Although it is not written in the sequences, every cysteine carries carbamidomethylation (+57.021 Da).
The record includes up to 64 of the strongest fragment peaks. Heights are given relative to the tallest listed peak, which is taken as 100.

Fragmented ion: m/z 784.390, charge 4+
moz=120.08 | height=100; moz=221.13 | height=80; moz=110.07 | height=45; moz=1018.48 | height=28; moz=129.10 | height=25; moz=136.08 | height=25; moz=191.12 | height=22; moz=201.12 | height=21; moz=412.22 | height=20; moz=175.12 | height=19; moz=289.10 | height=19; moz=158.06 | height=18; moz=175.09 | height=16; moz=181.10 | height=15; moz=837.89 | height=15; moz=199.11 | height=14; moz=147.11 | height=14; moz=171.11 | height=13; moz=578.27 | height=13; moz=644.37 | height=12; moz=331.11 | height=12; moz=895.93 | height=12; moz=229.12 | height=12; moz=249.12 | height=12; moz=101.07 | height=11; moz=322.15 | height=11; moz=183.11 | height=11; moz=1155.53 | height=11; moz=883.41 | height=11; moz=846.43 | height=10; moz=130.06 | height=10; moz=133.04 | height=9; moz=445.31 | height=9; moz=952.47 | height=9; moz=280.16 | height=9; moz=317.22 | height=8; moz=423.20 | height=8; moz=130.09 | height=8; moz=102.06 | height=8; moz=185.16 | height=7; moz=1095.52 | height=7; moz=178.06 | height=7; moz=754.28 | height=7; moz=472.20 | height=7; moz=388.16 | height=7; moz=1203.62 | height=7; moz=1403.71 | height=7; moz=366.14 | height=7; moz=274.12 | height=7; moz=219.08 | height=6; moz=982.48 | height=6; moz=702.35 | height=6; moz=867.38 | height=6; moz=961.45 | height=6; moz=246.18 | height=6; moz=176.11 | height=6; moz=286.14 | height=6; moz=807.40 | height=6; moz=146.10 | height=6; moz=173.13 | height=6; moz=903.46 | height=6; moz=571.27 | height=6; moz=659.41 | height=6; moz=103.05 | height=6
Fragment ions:
101.07: imm Q
102.06: imm E
120.08: imm F
129.10: y1-H2O
130.09: y1-NH3
133.04: imm C(cam)
147.11: y1
221.13: a2
246.18: y2
249.12: b2
286.14: int PST
317.22: y3
388.16: int CQV
412.22: int PTVN
445.31: y4
472.20: int PSTGE
571.27: int PSTGEV
659.41: y6
702.35: y13++
807.40: y15-NH3++
895.93: y16++
952.47: y17++
1203.62: y11
1403.71: y13
Call: TFPTVNPSTGEVICQVAEGDKEDVDKAVK isolated at M+1
Assignment confidence: 0.85
Formula: C134H217N35O49S | Bonds covered: 10 of 28 | Source protein: Aldehyde dehydrogenase, mitochondrial (ALDH2, P05091) | Position in protein: 53-81 | Species: Homo sapiens | Observed mass: 3133.531 Da (M+1 peak) | Residues the ladder does not order: T1-F2, P3-V12, C14-V16, A17-E18, G19-D23, V24-D25

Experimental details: The sample analysed here came from Homo sapiens. The sample: strain: HUVEC (primary human umbilical vein endothelial cells); material: endothelial cells; treatment: interleukin 1-beta; extract: cytoplasmic fraction; method: Q Exactive, data-dependent acquisition, label-free. Proteins were digested with trypsin. Fragmentation was carried out by HCD.